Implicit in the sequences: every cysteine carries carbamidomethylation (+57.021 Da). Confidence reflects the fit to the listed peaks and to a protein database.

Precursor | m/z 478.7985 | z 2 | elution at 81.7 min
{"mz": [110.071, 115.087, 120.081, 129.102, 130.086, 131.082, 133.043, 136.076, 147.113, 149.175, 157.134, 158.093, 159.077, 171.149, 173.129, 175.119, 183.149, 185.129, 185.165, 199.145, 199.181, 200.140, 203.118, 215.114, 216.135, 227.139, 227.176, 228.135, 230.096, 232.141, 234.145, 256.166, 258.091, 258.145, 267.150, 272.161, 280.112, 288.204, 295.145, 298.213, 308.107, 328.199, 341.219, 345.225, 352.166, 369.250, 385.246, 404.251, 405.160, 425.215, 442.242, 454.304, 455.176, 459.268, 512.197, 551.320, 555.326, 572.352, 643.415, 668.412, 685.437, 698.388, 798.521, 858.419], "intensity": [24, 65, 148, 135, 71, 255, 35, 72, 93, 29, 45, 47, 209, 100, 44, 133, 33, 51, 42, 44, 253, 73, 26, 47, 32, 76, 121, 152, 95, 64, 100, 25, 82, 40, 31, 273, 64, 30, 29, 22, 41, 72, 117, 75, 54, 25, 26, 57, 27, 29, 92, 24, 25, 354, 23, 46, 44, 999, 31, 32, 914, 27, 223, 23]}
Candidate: SAIILNLGR (99%)
Modifications: none | Elemental formula: C42H77N13O12 | Calculated monoisotopic mass: 955.5815 Da | Error: +1.0 ppm | Cleavages seen: 7 of 8 | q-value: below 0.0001 | Neutral mass: 955.582 Da | Order not shown by the fragments: S1-A2
Fragment annotation:
175.119: y1
232.141: y2
345.225: y3
459.268: y4
572.352: y5
685.437: y6
798.521: y7
159.077: b2
272.161: b3
385.246: b4
158.093: y1-NH3
215.114: y2-NH3
328.199: y3-NH3
442.242: y4-NH3
555.326: y5-NH3
668.412: y6-NH3
131.082: a2
157.134: internal AI-CO
185.129: internal AI
199.181: internal II-CO
200.140: internal LN-CO
227.176: internal II
228.135: internal LN
298.213: internal AII
341.219: internal ILN
454.304: internal IILN

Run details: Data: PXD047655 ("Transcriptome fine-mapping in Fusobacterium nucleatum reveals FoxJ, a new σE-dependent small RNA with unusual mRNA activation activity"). Origin (species): Fusobacterium nucleatum subsp. nucleatum ATCC 23726. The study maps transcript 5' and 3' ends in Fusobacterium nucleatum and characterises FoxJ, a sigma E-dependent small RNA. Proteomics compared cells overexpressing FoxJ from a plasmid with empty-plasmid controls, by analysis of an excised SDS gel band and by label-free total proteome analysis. Recorded for this sample: strain: ATCC 23726; material: cells; genome: NZ_CP028109.1. Protein digestion was performed with trypsin. For these measurements the instrument was Orbitrap Fusion and fragmentation was done by HCD.